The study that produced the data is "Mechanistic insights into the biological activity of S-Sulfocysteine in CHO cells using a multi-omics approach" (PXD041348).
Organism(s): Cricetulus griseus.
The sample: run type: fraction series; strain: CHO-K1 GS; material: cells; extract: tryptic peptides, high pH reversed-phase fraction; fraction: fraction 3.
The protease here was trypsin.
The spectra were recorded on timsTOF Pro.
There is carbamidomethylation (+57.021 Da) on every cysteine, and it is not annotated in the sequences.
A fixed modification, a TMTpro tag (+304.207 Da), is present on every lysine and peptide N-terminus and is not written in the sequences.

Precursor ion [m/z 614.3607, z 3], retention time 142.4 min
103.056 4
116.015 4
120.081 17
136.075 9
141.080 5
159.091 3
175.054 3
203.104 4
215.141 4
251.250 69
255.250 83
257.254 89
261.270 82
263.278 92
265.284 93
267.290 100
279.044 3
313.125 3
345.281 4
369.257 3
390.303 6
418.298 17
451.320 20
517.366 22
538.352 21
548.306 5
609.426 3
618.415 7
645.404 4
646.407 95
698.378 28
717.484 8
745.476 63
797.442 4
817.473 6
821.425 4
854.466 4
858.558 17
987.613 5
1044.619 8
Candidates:
* LVEVLEGVCSK, probability 0.99
Calculated mass: 1840.0625 Da | Error: -1.2 ppm | Bond coverage: 10 of 10 | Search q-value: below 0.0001 | Source protein: protein disulfide-isomerase (Creld1, G3GX32) | Protein positions: 90-100
Peak annotations: a1 = 390.303 | b1 = 418.298 | y1 = 451.320 | b2 = 517.366 | y2 = 538.352 | a3 = 618.415 | b3 = 646.407 | y3 = 698.378 | a4 = 717.484 | b4 = 745.476 | y4 = 797.442 | y5 = 854.466 | b5 = 858.558 | b6 = 987.613 | b7 = 1044.619